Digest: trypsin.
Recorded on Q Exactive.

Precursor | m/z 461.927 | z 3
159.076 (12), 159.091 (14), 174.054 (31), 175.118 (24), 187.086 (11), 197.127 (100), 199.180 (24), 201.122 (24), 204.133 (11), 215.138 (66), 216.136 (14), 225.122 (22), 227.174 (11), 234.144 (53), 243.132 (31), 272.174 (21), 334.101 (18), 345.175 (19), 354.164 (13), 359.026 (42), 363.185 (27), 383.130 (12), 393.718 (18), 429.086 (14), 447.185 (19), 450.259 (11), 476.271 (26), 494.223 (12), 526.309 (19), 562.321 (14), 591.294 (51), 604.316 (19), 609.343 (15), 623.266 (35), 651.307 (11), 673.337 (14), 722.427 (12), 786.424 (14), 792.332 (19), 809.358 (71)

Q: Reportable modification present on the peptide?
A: Yes, list oxidation on M7.

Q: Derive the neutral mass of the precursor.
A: 1382.759 Da, where the mass equals 3 times (m/z − 1.00728).

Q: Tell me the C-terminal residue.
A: It is lysine (K).

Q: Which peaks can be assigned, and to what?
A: 526.309 (y4); 673.337 (y5 +M(+15.99)); 786.424 (y6 +L); 393.718 (y6^2); 450.259 (y7^2 +L); 243.132 (b2 +EL); 609.343 (y5-CH4SO); 722.427 (y6-CH4SO); 562.321 (y9-H2O^2); 225.122 (b2-H2O); 354.164 (b3-H2O); 215.138 (a2)

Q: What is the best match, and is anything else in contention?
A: ELELLLM(+15.99)HNKK 99%

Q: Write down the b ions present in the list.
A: b2.

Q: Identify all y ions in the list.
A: y4, y5, y6 and y7.